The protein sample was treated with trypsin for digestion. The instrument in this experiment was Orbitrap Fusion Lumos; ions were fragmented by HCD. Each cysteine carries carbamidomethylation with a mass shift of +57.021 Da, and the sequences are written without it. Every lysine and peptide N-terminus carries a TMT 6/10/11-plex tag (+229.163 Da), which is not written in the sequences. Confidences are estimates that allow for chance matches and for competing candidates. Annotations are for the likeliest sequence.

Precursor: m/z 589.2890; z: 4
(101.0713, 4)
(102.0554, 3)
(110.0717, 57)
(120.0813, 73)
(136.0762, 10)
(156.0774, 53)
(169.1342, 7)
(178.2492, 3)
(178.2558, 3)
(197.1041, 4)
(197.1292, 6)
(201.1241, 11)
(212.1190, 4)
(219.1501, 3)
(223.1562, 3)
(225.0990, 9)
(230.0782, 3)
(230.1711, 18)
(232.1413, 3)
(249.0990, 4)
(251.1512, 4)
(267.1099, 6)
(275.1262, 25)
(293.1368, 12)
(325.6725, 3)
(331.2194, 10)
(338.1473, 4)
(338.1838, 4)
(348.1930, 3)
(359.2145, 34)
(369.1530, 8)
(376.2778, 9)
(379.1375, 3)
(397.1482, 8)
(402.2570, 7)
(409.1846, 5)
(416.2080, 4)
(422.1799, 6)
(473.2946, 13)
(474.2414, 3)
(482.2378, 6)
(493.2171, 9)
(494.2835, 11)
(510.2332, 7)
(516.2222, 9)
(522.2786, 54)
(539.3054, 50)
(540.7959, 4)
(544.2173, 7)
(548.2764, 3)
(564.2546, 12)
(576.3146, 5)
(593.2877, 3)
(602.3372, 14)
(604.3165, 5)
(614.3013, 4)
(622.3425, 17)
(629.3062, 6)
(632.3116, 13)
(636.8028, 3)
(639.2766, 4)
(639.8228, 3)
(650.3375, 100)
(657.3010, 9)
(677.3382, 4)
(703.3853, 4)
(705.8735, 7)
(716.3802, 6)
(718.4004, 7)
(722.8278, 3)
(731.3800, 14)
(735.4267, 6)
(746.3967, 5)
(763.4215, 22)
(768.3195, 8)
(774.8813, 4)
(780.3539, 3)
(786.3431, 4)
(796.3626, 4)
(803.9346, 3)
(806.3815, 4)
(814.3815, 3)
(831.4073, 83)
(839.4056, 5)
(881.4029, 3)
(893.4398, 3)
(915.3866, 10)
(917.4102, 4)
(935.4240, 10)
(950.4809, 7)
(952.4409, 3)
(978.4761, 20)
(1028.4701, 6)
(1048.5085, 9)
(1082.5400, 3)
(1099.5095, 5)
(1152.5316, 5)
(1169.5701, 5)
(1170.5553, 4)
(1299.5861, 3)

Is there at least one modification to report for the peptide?
No, there is none to report.

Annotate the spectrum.
| m/z | ion |
|---|---|
| 156.0774 | y1 |
| 293.1368 | y2 |
| 422.1799 | y3 |
| 493.2171 | y4 |
| 564.2546 | y5 |
| 677.3382 | y6 |
| 806.3815 | y7 |
| 935.4240 | y8 |
| 1048.5085 | y9 |
| 593.2877 | y10(2+) |
| 636.8028 | y11(2+) |
| 722.8278 | y13(2+) |
| 796.3626 | y14(2+) |
| 359.2145 | b1 |
| 522.2786 | b2 |
| 650.3375 | b3 |
| 763.4215 | b4 |
| 1082.5400 | b7 |
| 1169.5701 | b8 |
| 774.8813 | b11(2+) |
| 839.4056 | b12(2+) |
| 275.1262 | y2-H2O |
| 917.4102 | y8-H2O |
| 746.3967 | b4-NH3 |
| 950.4809 | b6-NH3 |
| 331.2194 | a1 |
| 494.2835 | a2 |
| 622.3425 | a3 |
| 735.4267 | a4 |
| 197.1041 | SH-CO internal |
| 223.1562 | HL-CO internal |
| 225.0990 | SH internal |
| 249.0990 | EH-H2O internal |
| 251.1512 | HL internal |
| 267.1099 | EH internal |
| 338.1473 | AEH internal |
| 338.1838 | SHL internal |
| 397.1482 | GDSH internal |
| 409.1846 | AAEH internal |
| 101.0713 | Imm-Q |
| 102.0554 | Imm-E |
| 110.0717 | Imm-H |
| 120.0813 | Imm-F |
| 136.0762 | Imm-Y |
| 230.1711 | intact tag |

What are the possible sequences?
EYQIFGDSHLEEIAAEHH
Probability: 99%

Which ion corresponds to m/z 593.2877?
The peak at m/z 593.2877 is the ion y10(2+), which here means the last 10 residues (HLEEIAAEHH), charge 2+.

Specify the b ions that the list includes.
b1, b2, b3, b4, b7, b8, b11 and b12.